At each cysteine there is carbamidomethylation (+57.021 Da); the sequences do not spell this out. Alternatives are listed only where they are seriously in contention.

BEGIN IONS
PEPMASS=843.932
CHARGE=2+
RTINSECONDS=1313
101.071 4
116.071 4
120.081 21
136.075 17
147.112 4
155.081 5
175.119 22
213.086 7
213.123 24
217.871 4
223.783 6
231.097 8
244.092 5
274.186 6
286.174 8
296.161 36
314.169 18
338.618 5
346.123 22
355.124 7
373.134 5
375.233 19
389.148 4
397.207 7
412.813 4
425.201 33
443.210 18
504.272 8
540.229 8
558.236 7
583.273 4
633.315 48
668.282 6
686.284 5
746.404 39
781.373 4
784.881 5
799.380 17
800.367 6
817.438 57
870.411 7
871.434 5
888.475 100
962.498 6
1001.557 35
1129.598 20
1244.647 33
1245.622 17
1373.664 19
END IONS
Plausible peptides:
1) (fo)-IATEDQLAAIEETVR	85%
PTMs: formylation on the N-terminus; Bonds covered: 13 of 14; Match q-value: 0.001; Observed mass: 1685.849 Da
Assignments:
ion	m/z
y1	175.119
y2	274.186
y3	375.233
y4	504.272
y5	633.315
y6	746.404
y7	817.438
y8	888.475
y9	1001.557
y10	1129.598
y11	1244.647
y12	1373.664
b2	213.123
b3	314.169
b4	443.210
b5	558.236
b6	686.284
b7	799.380
b8	870.411
y8-NH3	871.434
b3-H2O	296.161
b4-H2O	425.201
b5-H2O	540.229
b6-H2O	668.282
b7-H2O	781.373
a3	286.174
TE-H2O internal	213.086
TE internal	231.097
DQ internal	244.092
TED internal	346.123
EDQ-H2O internal	355.124
EDQ internal	373.134
imm(Q)	101.071

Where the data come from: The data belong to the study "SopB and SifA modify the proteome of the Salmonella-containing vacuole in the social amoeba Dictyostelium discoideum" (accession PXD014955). Organisms in this study: Dictyostelium discoideum and Salmonella enterica subsp. enterica serovar Typhimurium str. 14028S. The sample: fraction: gel slice 7. Digestion: trypsin. MS2 spectra: HCD, acquired on Q Exactive.